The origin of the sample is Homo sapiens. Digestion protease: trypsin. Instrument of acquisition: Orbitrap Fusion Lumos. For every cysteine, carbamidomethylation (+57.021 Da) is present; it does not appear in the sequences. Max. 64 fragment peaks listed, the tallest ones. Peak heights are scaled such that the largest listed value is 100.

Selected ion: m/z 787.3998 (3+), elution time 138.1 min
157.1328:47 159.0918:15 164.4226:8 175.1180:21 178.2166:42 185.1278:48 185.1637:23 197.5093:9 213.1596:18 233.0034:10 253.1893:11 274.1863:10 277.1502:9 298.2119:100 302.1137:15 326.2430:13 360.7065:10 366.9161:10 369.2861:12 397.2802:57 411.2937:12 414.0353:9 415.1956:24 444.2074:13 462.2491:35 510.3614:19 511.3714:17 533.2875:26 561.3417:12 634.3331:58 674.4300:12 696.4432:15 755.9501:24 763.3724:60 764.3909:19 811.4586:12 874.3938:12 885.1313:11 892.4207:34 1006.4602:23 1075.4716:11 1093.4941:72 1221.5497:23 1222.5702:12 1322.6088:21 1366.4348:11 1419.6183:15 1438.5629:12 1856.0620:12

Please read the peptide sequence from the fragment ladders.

The precursor, m/z 787.3998 with charge state 3+, has neutral mass 2359.178 Da.

y ions read from the C-terminal end; the starting point is water plus a proton (19.018):
y1 175.1180: +156.1002 = R
y2 274.1863: +99.0683 = V
y4 462.2491: +188.0628 = a gap, perhaps G + M, or S + T
y5 533.2875: +71.0384 = A
y6 634.3331: +101.0456 = T
y7 763.3724: +129.0393 = E
y8 892.4207: +129.0483 = E
y9 1006.4602: +114.0395 = N
y10 1093.4941: +87.0339 = S
y11 1221.5497: +128.0556 = Q
y12 1322.6088: +101.0591 = T
Gap between the last y ion and the whole peptide (MH+): 1037.58 = an open gap

b ions, from the N-terminus, starting at a proton (1.007):
b2 185.1278: +184.1205 = a gap, perhaps A + L/I
b3 298.2119: +113.0841 = L/I
b4 397.2802: +99.0683 = V
b5 510.3614: +113.0812 = L/I
b6 696.4432: +186.0818 = W

Across the two ladders, b 696.4432 to the complement of y 1322.6088: 342.14 = an open gap

So far the sequence reads [184.1205]LVLW[342.14]TQSNEETA[188.0628]VR, with masses in place of the unread parts. L = Leu or Ile.

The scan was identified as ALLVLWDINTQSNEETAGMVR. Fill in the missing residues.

- AL: calculated 184.121, observed 184.1205
- DIN: calculated 342.154, observed 342.14
- GM: calculated 188.062, observed 188.0628
Its calculated mass is 2359.184 Da, and the precursor gives 2359.178.

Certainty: very strong
Assigned peaks: 157.13 is a2, 159.09 is imm. W, 175.12 is y1, 185.13 is b2, 185.16 is int LV-CO, 213.16 is int LV, 274.19 is y2, 298.21 is b3, 302.11 is int WD, 326.24 is int LLV, 369.29 is a4, 397.28 is b4, 415.20 is int LWD, 444.21 is int DINT, 462.25 is y4, 510.36 is b5, 533.29 is y5, 634.33 is y6, 696.44 is b6, 763.37 is y7, 892.42 is y8, 1006.46 is y9, 1075.47 is y10-H2O, 1093.49 is y10, 1221.55 is y11, 1322.61 is y12, 1419.62 is y13-NH3